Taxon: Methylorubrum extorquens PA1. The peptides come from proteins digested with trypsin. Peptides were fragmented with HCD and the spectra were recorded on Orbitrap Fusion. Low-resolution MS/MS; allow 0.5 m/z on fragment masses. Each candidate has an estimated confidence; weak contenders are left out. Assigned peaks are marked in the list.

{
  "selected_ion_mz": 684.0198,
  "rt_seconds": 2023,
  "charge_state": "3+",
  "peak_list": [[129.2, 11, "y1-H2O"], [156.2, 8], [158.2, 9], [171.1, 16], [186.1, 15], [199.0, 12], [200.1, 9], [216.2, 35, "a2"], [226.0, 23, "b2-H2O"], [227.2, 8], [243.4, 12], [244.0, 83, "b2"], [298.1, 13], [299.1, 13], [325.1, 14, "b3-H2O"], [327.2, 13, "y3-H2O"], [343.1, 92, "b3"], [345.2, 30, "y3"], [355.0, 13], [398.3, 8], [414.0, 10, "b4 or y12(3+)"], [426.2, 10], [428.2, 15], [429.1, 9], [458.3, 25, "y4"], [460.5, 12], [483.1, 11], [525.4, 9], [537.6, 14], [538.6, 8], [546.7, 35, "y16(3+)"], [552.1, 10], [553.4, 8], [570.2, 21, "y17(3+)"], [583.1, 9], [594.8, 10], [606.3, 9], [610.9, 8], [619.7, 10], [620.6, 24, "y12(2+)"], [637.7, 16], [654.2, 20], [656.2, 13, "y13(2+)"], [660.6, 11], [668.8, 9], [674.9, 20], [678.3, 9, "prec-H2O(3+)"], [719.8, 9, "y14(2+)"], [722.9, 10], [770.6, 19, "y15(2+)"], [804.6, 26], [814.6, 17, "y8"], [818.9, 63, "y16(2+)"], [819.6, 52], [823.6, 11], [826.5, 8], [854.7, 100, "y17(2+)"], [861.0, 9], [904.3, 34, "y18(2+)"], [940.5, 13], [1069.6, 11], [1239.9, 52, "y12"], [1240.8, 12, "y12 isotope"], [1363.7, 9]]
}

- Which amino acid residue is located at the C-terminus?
  Lysine, written K.

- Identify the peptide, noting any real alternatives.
  1) NEVAPTQAPEAKPSGDIPTK [0.99]

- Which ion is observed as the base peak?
  That peak, m/z 854.7, is y17(2+): the last 17 residues (APTQAPEAKPSGDIPTK), charge 2+.

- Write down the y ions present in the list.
  y3, y4, y8, y12, y13, y14, y15, y16, y17 and y18.

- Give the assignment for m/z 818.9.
  The peak at m/z 818.9 is assigned to y16(2+), which represents the last 16 residues (PTQAPEAKPSGDIPTK), charge 2+.

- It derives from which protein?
  C-type cytochrome (KEC54_01455, A0AAX3WI59), residues 262 to 281; number of other genes with the same peptide: 1.